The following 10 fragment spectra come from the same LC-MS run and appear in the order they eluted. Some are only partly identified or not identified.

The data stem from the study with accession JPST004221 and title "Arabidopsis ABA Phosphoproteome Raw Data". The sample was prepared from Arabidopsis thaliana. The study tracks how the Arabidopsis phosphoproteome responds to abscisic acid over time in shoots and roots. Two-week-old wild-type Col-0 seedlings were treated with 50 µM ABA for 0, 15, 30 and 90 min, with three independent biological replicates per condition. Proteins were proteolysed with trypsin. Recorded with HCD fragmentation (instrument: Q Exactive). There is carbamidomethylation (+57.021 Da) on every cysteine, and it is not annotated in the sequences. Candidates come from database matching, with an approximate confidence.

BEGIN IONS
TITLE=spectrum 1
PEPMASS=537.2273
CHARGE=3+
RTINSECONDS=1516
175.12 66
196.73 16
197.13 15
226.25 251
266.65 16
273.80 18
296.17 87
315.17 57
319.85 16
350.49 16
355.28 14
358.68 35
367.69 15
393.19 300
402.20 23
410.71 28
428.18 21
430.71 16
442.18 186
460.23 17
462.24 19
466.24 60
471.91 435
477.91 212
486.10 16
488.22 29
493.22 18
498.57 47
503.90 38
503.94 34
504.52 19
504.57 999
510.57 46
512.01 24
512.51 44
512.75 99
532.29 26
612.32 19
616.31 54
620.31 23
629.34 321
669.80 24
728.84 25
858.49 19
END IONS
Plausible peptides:
1. GRNYS[Phospho]RS[Phospho]PPPYR | 80%
2. GRNY[Phospho]SRS[Phospho]PPPYR | 5%
These differ only in where the modification sits.
Annotation under the best match:
| m/z | ion |
|---|---|
| 504.57 | parent-H3PO4+++ |
| 629.34 | y5 |
| 442.18 | b7-H3PO4++ |
| 175.12 | y1 |
| 315.17 | y5++ |
| 358.68 | b6-H3PO4++ |
| 532.29 | y4 |
| 612.32 | y5-NH3 |
| 266.65 | y4++ |

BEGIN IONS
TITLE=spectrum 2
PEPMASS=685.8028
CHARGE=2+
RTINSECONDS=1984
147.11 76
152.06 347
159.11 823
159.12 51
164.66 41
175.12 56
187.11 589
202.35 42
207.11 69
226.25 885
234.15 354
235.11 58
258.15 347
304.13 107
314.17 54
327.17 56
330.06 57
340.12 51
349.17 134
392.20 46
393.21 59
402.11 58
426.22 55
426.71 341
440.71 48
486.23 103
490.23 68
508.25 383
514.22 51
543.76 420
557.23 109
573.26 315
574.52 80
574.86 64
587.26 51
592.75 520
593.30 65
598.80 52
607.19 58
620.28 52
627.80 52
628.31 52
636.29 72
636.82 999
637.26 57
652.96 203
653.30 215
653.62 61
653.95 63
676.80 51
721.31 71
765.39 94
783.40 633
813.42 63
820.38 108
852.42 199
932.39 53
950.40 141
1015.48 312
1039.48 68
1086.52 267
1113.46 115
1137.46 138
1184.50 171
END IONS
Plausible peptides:
1. SVAYS[Phospho]PISHDSK | 99%
Annotation:
| m/z | ion |
|---|---|
| 636.82 | parent-H3PO4++ |
| 159.11 | a2 |
| 783.40 | y7 |
| 187.11 | b2 |
| 592.75 | y10++ |
| 543.76 | y10-H3PO4++ |
| 508.25 | y9-H3PO4++ |
| 234.15 | y2 |
| 258.15 | b3 |
| 426.71 | y8-H3PO4++ |
| 573.26 | y5 |
| 1015.48 | y9-H3PO4 |
| 1086.52 | y10-H3PO4 |
| 852.42 | y8-H3PO4 |
| 1184.50 | y10 |
| 950.40 | y8 |
| 1137.46 | b10 |
| 349.17 | y3 |
| 1113.46 | y9 |
| 557.23 | y9++ |
| 486.23 | y4 |
| 765.39 | y7-H2O |
| 147.11 | y1 |
| 207.11 | int(AY-CO) |
| 490.23 | b5-H3PO4 |
| 1039.48 | b10-H3PO4 |
| 593.30 | y11-H3PO4++ |
| 402.11 | int(AYS[Phospho]) |
| 235.11 | int(AY) |
| 932.39 | y8-H2O |
| 340.12 | int(SHD) |
| 676.80 | parent-H2O++ |
| 392.20 | y7++ |

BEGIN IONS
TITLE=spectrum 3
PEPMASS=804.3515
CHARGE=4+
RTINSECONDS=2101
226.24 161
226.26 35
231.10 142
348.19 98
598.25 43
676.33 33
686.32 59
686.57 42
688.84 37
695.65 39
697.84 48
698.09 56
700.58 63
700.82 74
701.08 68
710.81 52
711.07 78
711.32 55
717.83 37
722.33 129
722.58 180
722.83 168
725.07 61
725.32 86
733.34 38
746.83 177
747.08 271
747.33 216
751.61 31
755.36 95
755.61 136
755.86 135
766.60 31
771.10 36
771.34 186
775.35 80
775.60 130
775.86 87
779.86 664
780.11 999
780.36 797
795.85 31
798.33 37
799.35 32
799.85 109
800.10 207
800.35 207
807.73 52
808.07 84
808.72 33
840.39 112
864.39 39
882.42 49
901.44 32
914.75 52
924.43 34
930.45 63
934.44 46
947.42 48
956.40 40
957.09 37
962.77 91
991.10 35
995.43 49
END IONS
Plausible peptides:
1. TESGPGS[Phospho]PSHLSNRPSS[Phospho]GGSVTRPSTADSNK | 20%
2. TESGPGS[Phospho]PSHLSNRPS[Phospho]SGGSVTRPSTADSNK | 15%
3. TES[Phospho]GPGSPSHLSNRPSS[Phospho]GGSVTRPSTADSNK | 5%
4. TESGPGS[Phospho]PSHLS[Phospho]NRPSSGGSVTRPSTADSNK | 5%
These differ only in where the modification sits.
Annotation under the best match:
| m/z | ion |
|---|---|
| 780.11 | parent-H3PO4++++ M+1 |
| 780.36 | parent-H3PO4++++ M+2 |
| 779.86 | parent-H3PO4++++ |
| 747.08 | y29++++ M+1 |
| 747.33 | y29++++ M+2 |
| 800.35 | parent-NH3++++ M+1 |
| 800.10 | parent-NH3++++ |
| 746.83 | y29++++ |
| 231.10 | b2 |
| 722.33 | y7 |
| 840.39 | y24+++ |
| 799.85 | parent-H2O++++ |
| 348.19 | y3 |
| 725.32 | y28++++ M+1 |
| 725.07 | y28++++ |
| 995.43 | y29+++ |
| 947.42 | y27+++ |
| 598.25 | b7-H3PO4 |
| 956.40 | b28+++ |
| 864.39 | y17++ |
| 695.65 | y20+++ |
| 733.34 | y21+++ |
| 688.84 | y14++ |

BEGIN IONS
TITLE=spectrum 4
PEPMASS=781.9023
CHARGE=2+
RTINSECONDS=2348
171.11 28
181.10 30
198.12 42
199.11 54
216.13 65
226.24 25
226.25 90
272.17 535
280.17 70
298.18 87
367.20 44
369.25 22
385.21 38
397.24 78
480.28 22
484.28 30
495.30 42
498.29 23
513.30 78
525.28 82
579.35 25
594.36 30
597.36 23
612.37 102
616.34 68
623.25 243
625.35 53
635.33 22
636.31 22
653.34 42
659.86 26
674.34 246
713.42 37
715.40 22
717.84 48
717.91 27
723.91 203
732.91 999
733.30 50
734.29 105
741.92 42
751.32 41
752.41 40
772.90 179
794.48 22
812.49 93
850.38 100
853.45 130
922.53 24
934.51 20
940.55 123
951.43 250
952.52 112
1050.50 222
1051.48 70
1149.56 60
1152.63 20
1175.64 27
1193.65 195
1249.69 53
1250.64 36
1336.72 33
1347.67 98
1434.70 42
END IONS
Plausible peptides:
1. KSPTVVTVQPSS[Phospho]PR | 95%
Annotation:
| m/z | ion |
|---|---|
| 732.91 | parent-H3PO4++ |
| 272.17 | y2 |
| 951.43 | y8 |
| 674.34 | y12++ |
| 623.25 | y5 |
| 1050.50 | y9 |
| 1193.65 | b12-H3PO4 |
| 772.90 | parent-H2O++ |
| 853.45 | y8-H3PO4 |
| 940.55 | b9 |
| 952.52 | y9-H3PO4 |
| 734.29 | y6-NH3 |
| 612.37 | b6 |
| 850.38 | y7 |
| 1347.67 | y12 |
| 812.49 | b8 |
| 298.18 | int(PTV) |
| 525.28 | y5-H3PO4 |
| 513.30 | b5 |
| 397.24 | int(PTVV) |
| 280.17 | int(PTV-H2O) |
| 216.13 | b2 |
| 1149.56 | y10 |
| 199.11 | b2-NH3 |
| 625.35 | y12-H3PO4++ |
| 1249.69 | y12-H3PO4 |
| 733.30 | y6-H2O |
| 198.12 | b2-H2O |
| 495.30 | b5-H2O |
| 1434.70 | y13 |
| 653.34 | y6-H3PO4 |
| 751.32 | y6 |
| 752.41 | y7-H3PO4 |
| 385.21 | int(SPTV) |
| 713.42 | b7 |
| 1336.72 | y13-H3PO4 |
| 594.36 | b6-H2O |
| 597.36 | int(PTVVTV) |
| 498.29 | int(PTVVT) |
| 794.48 | b8-H2O |
| 1152.63 | y11-H3PO4 |

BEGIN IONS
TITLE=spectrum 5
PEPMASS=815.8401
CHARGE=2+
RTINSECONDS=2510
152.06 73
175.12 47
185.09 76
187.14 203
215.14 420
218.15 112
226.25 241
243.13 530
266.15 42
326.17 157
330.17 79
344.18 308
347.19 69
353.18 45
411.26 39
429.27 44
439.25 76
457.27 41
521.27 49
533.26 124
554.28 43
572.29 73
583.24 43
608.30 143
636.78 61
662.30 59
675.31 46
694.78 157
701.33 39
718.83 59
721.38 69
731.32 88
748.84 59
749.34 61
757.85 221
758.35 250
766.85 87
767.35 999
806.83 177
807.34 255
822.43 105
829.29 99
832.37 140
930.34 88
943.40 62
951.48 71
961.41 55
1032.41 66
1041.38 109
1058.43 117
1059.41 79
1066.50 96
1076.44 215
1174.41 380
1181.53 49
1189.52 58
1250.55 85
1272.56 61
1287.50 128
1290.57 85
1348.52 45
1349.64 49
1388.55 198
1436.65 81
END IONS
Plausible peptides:
1. LETLDETS[Phospho]EGEEAK | 95%
Annotation:
| m/z | ion |
|---|---|
| 243.13 | b2 |
| 215.14 | a2 |
| 1174.41 | y10 |
| 344.18 | b3 |
| 807.34 | parent-H2O++ M+1 |
| 1076.44 | y10-H3PO4 |
| 1388.55 | y12 |
| 806.83 | parent-H2O++ |
| 694.78 | y12++ |
| 326.17 | b3-H2O |
| 832.37 | y8-H3PO4 |
| 1287.50 | y11 |
| 533.26 | y5 |
| 218.15 | y2 |
| 1041.38 | y9-H2O |
| 829.29 | y7 |
| 731.32 | y7-H3PO4 |
| 930.34 | y8 |
| 766.85 | parent-H3PO4++ |
| 1290.57 | y12-H3PO4 |
| 330.17 | y3-NH3 |
| 439.25 | b4-H2O |
| 572.29 | b5 |
| 347.19 | y3 |
| 662.30 | y6 |
| 1189.52 | y11-H3PO4 |
| 961.41 | y9-H3PO4 |
| 429.27 | a4 |
| 554.28 | b5-H2O |
| 457.27 | b4 |
| 701.33 | b6 |

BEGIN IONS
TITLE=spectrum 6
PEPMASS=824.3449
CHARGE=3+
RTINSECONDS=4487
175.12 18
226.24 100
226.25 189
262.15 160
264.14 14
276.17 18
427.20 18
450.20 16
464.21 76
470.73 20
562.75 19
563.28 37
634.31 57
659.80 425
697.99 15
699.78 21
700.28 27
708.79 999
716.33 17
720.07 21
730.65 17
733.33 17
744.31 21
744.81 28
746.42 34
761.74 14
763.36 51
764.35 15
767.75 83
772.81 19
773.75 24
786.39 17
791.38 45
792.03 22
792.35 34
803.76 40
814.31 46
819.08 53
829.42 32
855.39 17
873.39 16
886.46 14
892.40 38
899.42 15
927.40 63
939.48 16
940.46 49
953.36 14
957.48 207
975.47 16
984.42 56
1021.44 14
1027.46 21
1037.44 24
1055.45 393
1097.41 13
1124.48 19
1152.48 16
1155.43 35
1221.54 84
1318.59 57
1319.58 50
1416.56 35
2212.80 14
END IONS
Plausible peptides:
1. KFS[Phospho]EQNIGAPPS[Phospho]YEEAVSDSR | 99%
Annotation:
| m/z | ion |
|---|---|
| 708.79 | b12++ |
| 659.80 | b12-H3PO4++ |
| 1055.45 | b9 |
| 957.48 | b9-H3PO4 |
| 262.15 | y2 |
| 1221.54 | y11-H3PO4 |
| 464.21 | y4 |
| 927.40 | b7 |
| 634.31 | y6 |
| 1318.59 | b12-H3PO4 |
| 984.42 | b8 |
| 763.36 | y7 |
| 814.31 | b6 |
| 892.40 | y8 |
| 563.28 | y5 |
| 1416.56 | b12 |
| 829.42 | b7-H3PO4 |
| 744.81 | y13++ M+1 |
| 700.28 | b5 |
| 1037.44 | b9-H2O |
| 699.78 | b12-H2O++ |
| 744.31 | y13++ |
| 1027.46 | a9 |
| 562.75 | y10-H3PO4++ |
| 772.81 | y14++ |
| 1124.48 | y10-H3PO4 |
| 276.17 | b2 |
| 175.12 | y1 |
| 716.33 | b6-H3PO4 |

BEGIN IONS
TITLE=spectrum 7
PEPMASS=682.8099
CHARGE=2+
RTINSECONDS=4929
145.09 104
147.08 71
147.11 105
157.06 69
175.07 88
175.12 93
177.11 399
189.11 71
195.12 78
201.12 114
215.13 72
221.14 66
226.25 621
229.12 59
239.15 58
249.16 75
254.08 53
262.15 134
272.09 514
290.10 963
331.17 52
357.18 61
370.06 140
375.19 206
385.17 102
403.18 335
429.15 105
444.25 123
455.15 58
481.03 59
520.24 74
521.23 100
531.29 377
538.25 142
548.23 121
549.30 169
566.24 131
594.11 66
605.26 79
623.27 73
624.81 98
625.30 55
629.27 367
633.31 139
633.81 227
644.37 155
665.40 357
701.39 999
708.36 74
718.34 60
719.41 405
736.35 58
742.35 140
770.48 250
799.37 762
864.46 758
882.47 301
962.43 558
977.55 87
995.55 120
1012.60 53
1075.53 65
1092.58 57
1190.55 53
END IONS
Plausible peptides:
1. SSDLYGLSLS[Phospho]SR | 90%
2. SSDLYGLSLSS[Phospho]R | 5%
These differ only in where the modification sits.
Annotation under the best match:
| m/z | ion |
|---|---|
| 701.39 | y7-H3PO4 |
| 290.10 | b3 |
| 799.37 | y7 |
| 864.46 | y8-H3PO4 |
| 962.43 | y8 |
| 272.09 | b3-H2O |
| 531.29 | y5-H3PO4 |
| 629.27 | y5 |
| 403.18 | b4 |
| 633.81 | parent-H3PO4++ |
| 375.19 | a4 |
| 644.37 | y6-H3PO4 |
| 538.25 | a5 |
| 742.35 | y6 |
| 262.15 | y2 |
| 566.24 | b5 |
| 444.25 | y4-H3PO4 |
| 548.23 | b5-H2O |
| 201.12 | int(LS) |
| 429.15 | y3 |
| 385.17 | b4-H2O |
| 175.12 | y1 |
| 175.07 | b2 |
| 977.55 | y9-H3PO4 |
| 605.26 | b6-H2O |
| 708.36 | a7 |
| 623.27 | b6 |
| 147.08 | a2 |
| 157.06 | b2-H2O |
| 718.34 | b7-H2O |
| 229.12 | int(DL) |
| 455.15 | int(SLS[Phospho]S) |
| 736.35 | b7 |
| 1092.58 | y10-H3PO4 |
| 1190.55 | y10 |
| 331.17 | y3-H3PO4 |

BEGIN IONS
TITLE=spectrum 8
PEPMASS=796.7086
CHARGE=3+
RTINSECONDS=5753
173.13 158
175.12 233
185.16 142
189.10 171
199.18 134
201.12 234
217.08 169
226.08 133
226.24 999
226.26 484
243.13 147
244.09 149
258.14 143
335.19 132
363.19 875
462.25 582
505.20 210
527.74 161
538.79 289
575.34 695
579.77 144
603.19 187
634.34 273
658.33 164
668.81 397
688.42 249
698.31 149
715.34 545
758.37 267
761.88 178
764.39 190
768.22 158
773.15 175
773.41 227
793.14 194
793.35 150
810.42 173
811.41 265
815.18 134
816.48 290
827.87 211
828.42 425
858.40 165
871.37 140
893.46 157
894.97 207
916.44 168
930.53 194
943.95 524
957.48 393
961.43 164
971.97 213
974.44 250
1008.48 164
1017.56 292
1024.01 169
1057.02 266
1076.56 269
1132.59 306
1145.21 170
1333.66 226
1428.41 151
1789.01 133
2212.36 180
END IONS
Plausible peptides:
1. S[Phospho]FSNSPLIENSDSNQIIVSEK | 55%
2. SFSNS[Phospho]PLIENSDSNQIIVSEK | 30%
3. SFS[Phospho]NSPLIENSDSNQIIVSEK | 10%
These differ only in where the modification sits.
Annotation under the best match:
| m/z | ion |
|---|---|
| 363.19 | y3 |
| 575.34 | y5 |
| 462.25 | y4 |
| 715.34 | b7-H3PO4 |
| 828.42 | b8-H3PO4 |
| 957.48 | b9-H3PO4 |
| 1132.59 | y10 |
| 1017.56 | y9 |
| 816.48 | y7 |
| 688.42 | y6 |
| 1333.66 | y12 |
| 505.20 | b5-H3PO4 |
| 930.53 | y8 |
| 603.19 | b5 |
| 658.33 | y12-H2O++ |
| 893.46 | y16++ |
| 258.14 | y2-H2O |

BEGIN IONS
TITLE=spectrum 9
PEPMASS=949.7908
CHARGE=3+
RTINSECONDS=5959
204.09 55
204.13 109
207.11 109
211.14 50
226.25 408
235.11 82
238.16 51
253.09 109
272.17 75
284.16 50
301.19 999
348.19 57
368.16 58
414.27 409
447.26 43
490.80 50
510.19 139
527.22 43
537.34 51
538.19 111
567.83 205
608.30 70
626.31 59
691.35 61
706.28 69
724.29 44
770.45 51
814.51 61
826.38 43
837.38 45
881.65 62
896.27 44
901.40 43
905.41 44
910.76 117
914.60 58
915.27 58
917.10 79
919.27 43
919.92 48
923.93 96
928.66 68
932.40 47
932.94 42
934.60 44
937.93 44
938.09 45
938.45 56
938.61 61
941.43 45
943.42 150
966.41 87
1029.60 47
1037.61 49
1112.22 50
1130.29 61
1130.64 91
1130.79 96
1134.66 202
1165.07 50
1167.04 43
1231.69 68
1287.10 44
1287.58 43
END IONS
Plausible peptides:
1. SSS[Phospho]PVSVLESSSSSSQTTNTTSLVLPGK | 50%
2. S[Phospho]SSPVSVLESSSSSSQTTNTTSLVLPGK | 25%
3. SS[Phospho]SPVSVLESSSSSSQTTNTTSLVLPGK | 15%
These differ only in where the modification sits.
Annotation under the best match:
| m/z | ion |
|---|---|
| 301.19 | y3 |
| 414.27 | y4 |
| 510.19 | a5 |
| 538.19 | b5 |
| 204.13 | y2 |
| 1130.64 | y11 |
| 966.41 | b9 |
| 706.28 | b7-H2O |
| 1231.69 | y12 |
| 814.51 | y8 |
| 626.31 | b7-H3PO4 |
| 284.16 | y3-NH3 |
| 1029.60 | y10 |
| 837.38 | b8 |
| 724.29 | b7 |

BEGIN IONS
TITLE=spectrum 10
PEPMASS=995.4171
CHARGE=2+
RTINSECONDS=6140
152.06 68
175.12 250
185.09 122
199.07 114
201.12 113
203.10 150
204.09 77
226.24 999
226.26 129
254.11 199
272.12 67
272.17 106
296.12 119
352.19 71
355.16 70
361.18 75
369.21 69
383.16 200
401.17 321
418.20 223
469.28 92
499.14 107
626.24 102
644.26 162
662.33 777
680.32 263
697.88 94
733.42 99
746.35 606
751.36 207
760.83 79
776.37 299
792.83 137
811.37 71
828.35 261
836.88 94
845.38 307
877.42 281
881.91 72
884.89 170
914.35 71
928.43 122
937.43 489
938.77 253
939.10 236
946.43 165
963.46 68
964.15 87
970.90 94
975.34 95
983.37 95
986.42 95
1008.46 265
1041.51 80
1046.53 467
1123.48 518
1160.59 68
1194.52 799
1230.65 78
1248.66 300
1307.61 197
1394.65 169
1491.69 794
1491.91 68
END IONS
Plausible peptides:
1. TTS[Phospho]EPSLADMTNPFGGER | 95%
Annotation:
| m/z | ion |
|---|---|
| 1194.52 | y11 |
| 1491.69 | y14 |
| 662.33 | y6 |
| 746.35 | y14++ |
| 1123.48 | y10 |
| 401.17 | b4-H3PO4 |
| 845.38 | y16-H3PO4++ |
| 776.37 | y7 |
| 877.42 | y8 |
| 1008.46 | y9 |
| 175.12 | y1 |
| 418.20 | y4 |
| 1307.61 | y12 |
| 1394.65 | y13 |
| 946.43 | parent-H3PO4++ |
| 203.10 | b2 |
| 185.09 | b2-H2O |
| 201.12 | int(SL) |
| 499.14 | b4 |
| 986.42 | parent-H2O++ |
| 361.18 | y3 |
| 369.21 | int(PSLA) |
| 272.12 | b3-H3PO4 |